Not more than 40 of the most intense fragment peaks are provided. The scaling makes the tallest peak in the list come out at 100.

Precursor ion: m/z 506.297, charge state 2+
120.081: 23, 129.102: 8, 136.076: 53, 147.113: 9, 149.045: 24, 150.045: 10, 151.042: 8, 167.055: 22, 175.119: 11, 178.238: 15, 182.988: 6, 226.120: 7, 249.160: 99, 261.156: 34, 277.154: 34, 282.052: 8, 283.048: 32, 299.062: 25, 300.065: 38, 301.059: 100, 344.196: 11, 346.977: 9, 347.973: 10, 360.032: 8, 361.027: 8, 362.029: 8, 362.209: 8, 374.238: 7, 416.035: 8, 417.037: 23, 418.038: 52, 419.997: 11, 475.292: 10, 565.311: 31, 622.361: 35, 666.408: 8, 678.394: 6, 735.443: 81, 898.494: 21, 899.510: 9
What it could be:
- IYLFTINK: 99%
Modified residues: none
Molecular formula: C50H78N10O12
Explained intensity: 47%
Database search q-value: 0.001
Organism: Trichoplusia ni
Neutral mass: 1010.579 Da
Annotation:
147.113,y1
261.156,y2
374.238,y3
475.292,y4
622.361,y5
735.443,y6
898.494,y7
277.154,b2
129.102,y1-18
249.160,a2
344.196,int. LFT-18
362.209,int. LFT
120.081,F immonium
136.076,Y immonium

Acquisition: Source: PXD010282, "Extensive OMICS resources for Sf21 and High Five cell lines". The study covers Spodoptera frugiperda and Trichoplusia ni. Conditions of this sample: strain: High Five; material: cells; extract: tryptic peptides, high pH reversed-phase prefractionated; method: MaxQuant Andromeda peak list, HCD FTMS. Protease used: trypsin. These are deconvoluted peaks, so an ion of higher charge, the precursor included, can appear at its 1+ m/z.